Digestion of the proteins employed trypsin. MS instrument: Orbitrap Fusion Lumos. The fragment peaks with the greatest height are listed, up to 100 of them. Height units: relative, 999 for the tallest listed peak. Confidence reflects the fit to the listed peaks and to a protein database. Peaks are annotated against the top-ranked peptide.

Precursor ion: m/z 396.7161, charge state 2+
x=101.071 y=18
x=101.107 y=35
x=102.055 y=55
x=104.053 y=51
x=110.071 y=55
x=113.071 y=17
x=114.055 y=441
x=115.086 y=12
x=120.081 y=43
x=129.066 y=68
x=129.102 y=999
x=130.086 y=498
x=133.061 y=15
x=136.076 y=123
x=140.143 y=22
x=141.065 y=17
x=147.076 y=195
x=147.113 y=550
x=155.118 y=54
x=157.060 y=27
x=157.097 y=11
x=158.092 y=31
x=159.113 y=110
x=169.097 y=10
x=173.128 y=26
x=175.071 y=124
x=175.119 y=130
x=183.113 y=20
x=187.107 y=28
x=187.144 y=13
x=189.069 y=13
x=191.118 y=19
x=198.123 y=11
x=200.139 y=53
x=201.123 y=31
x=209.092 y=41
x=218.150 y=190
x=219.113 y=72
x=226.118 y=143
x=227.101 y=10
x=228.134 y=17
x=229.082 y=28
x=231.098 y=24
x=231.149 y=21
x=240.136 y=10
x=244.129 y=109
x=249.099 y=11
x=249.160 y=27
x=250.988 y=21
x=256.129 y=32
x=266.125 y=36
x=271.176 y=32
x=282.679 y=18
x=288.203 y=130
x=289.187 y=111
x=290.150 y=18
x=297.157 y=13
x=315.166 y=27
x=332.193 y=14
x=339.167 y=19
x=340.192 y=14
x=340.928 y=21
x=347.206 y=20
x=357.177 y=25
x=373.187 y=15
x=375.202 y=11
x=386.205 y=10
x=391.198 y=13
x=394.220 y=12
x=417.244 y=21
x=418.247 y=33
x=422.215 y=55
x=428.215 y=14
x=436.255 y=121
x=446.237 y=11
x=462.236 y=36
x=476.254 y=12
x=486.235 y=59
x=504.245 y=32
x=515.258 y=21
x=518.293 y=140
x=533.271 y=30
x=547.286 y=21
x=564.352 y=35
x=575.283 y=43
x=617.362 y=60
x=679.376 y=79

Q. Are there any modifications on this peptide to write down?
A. Yes - acetylation on the N-terminus.

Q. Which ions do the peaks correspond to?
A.
ion	m/z
y1	147.113
y2	218.150
y3	289.187
y4	436.255
y5	564.352
y5++	282.679
y6	679.376
y6++	340.192
b1	114.055
b2	229.082
b3	357.177
b4	504.245
b5	575.283
y1-H2O	129.102
y1-NH3	130.086
y2-H2O	200.139
y2-NH3	201.123
y3-H2O	271.176
y4-H2O	418.247
b3-H2O	339.167
b4-H2O	486.235
a4	476.254
a5	547.286
internal-FAA	290.150
internal-KFA	347.206
internal-DKF	391.198
internal-DKFA	462.236
immonium K	101.107
immonium F	120.081

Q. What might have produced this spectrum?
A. (ac)-ADKFAAK (confident, 99%)

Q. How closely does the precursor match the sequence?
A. m/z (calc) = 396.7162; error = -0.1 ppm.

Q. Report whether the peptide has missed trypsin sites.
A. Uncut after K3; total 1.

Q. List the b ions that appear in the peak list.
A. b1, b2, b3, b4 and b5.